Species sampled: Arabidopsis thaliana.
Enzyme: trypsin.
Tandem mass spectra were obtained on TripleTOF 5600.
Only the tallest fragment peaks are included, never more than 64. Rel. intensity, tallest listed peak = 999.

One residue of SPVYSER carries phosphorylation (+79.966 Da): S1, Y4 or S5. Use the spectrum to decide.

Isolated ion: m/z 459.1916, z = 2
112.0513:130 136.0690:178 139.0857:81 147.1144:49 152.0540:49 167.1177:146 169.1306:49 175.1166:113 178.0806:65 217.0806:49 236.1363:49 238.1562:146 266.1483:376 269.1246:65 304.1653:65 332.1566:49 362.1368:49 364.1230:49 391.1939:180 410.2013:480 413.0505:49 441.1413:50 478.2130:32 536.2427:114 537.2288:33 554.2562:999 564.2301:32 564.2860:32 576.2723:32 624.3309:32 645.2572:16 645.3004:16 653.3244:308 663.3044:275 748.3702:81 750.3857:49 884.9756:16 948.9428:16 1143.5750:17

Agreement with b3 at 364.1230, y4 at 554.2562 and y5 at 653.3244 is found for S1 but not for Y4. Localization to S1 is in line with y3 at 391.1939, y4 at 554.2562 and y5 at 653.3244; localization to S5 is not. S[+79.9663]PVYSER, with S1 as the site.

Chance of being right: 0.99
Labelled peaks: {"175.12": "y1", "217.08": "int SE", "266.15": "b3-H3PO4", "304.17": "y2", "364.12": "b3", "391.19": "y3", "410.20": "prec-H3PO4^2+", "536.24": "y4-H2O", "537.23": "y4-NH3", "554.26": "y4", "645.30": "b6-H3PO4", "653.32": "y5", "750.39": "y6"}